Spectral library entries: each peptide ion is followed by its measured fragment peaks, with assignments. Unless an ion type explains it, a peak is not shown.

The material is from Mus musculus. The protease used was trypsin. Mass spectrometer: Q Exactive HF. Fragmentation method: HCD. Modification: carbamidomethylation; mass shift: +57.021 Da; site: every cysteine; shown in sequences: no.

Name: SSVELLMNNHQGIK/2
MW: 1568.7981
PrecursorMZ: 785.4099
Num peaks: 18
110.072 545 immonium H
129.103 999 y1-H2O
130.086 356 y1-NH3
147.113 611 y1
175.072 234 b2
256.129 971 b3-H2O
274.140 305 b3
317.219 293 y3
342.203 297 internal VEL
403.182 411 b4
427.267 152 y4-H2O
445.278 216 y4
516.267 216 b5
582.336 219 y5
810.422 254 y7
811.424 263 y7 M+1
941.463 478 y8
1054.550 345 y9
Confidence: high, 99%

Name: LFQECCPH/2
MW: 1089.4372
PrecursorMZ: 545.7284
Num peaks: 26
110.072 266 immonium H
120.081 999 immonium F
133.043 110 immonium C(cam)
156.077 471 y1
230.114 22 internal QE-CO
233.165 350 a2
235.119 373 y2-H2O
240.098 52 internal QE-H2O
253.130 559 y2
258.109 27 internal QE
261.160 39 b2
276.135 69 internal FQ
321.069 31 internal CC
395.150 26 y3-H2O
400.128 55 internal QEC-H2O
406.646 25 y6-H2O(2+)
413.161 54 y3
418.140 45 internal QEC
450.111 29 internal ECC
573.192 104 y4
684.225 68 y5-H2O
702.234 102 y5
812.283 41 y6-H2O
813.268 155 y6-NH3
830.293 20 y6
977.361 26 y7
Confidence: high, 99%